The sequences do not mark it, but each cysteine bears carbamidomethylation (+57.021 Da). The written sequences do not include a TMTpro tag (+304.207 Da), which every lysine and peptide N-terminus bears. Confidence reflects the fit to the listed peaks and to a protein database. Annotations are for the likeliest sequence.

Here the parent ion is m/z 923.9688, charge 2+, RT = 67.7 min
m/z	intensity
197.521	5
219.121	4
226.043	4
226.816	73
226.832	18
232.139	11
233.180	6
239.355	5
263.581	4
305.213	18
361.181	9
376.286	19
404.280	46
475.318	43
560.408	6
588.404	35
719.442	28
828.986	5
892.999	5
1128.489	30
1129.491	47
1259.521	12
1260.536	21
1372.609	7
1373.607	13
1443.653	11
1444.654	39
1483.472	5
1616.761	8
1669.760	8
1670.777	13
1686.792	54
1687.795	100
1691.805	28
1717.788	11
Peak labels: y2 +GR = 232.14, y3 +E = 361.18, y10 = 1128.49, y11 +M = 1259.52, y12 +I = 1372.61, y13 +A = 1443.65, b1 +V = 404.28, b2 +A = 475.32, b3 +I = 588.40, b4 +M = 719.44, a1 = 376.29, a3 = 560.41, whole tag = 305.21
Suggested sequence: VAIMPGYTYGEEGR (90%)
Theoretical neutral mass: 1845.9256 Da
Precursor mass error: -1.4 ppm
Explained intensity: 37%
Bond coverage: 6 of 13
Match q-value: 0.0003
Observed mass: 1845.923 Da
Residues the ladder does not order: P5-E11, G13-R14

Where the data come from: The proteins had been digested by trypsin. Measured on Orbitrap Fusion Lumos.